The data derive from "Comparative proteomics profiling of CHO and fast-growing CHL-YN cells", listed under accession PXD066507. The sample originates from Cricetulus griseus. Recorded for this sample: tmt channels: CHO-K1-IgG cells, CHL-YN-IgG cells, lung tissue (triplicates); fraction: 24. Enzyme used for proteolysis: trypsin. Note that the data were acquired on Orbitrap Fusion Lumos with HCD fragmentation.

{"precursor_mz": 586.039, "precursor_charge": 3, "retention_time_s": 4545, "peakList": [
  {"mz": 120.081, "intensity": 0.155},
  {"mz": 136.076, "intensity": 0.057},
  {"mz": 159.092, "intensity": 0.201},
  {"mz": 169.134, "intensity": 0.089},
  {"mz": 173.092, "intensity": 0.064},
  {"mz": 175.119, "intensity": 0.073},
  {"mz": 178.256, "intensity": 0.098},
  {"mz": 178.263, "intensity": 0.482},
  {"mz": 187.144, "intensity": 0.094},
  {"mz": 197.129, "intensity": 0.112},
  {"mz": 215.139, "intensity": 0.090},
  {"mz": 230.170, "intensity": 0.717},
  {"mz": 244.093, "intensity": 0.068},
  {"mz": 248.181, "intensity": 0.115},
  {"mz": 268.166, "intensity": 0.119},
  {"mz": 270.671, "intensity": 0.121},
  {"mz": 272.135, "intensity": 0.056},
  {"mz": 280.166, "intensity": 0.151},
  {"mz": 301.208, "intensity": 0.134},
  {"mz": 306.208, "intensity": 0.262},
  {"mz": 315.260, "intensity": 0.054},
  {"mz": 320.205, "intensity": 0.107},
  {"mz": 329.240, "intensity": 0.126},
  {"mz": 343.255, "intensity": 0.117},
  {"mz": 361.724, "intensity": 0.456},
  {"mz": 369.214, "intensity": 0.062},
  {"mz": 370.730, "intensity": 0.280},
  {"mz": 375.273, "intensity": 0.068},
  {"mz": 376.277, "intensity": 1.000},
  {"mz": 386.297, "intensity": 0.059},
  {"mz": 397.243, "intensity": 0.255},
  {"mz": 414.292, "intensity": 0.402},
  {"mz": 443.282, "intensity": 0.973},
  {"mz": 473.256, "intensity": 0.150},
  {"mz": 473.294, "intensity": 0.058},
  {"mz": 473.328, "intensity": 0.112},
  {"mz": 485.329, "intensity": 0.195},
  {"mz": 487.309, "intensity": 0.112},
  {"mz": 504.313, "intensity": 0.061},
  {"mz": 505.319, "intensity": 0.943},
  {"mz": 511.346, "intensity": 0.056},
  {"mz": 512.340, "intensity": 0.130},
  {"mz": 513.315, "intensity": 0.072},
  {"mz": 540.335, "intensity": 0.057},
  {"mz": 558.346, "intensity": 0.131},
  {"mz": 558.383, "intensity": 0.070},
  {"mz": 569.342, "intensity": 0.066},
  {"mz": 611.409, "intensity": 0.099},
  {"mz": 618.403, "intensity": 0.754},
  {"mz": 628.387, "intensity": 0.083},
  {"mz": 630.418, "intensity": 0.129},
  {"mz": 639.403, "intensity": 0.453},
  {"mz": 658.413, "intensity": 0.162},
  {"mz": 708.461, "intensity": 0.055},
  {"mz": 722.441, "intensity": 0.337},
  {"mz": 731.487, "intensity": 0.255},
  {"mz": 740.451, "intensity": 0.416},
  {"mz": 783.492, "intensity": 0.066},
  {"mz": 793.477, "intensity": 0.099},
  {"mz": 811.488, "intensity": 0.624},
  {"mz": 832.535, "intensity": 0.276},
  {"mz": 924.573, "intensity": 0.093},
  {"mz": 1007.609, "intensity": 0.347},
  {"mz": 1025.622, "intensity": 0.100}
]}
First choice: [TMT6plex]-VNPVTALTLLEK[TMT6plex], 99%
Molecular formula: C75[13C]8H144N16[15N]2O22; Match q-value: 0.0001; Precursor neutral mass: 1755.095 Da; Residues the ladder does not order: none
Ions assigned:
mz,ion
376.277,y1
505.319,y2
618.403,y3
731.487,y4
832.535,y5
329.240,b1
443.282,b2
540.335,b3
639.403,b4
740.451,b5
811.488,b6
924.573,b7
1025.622,b8
487.309,y2-H2O
722.441,b5-H2O
793.477,b6-H2O
1007.609,b8-H2O
512.340,a3
611.409,a4
783.492,a6
169.134,internal PV-CO
173.092,internal TA
187.144,internal LT-CO
197.129,internal PV
215.139,internal LT
369.214,internal PVTA
230.170,intact tag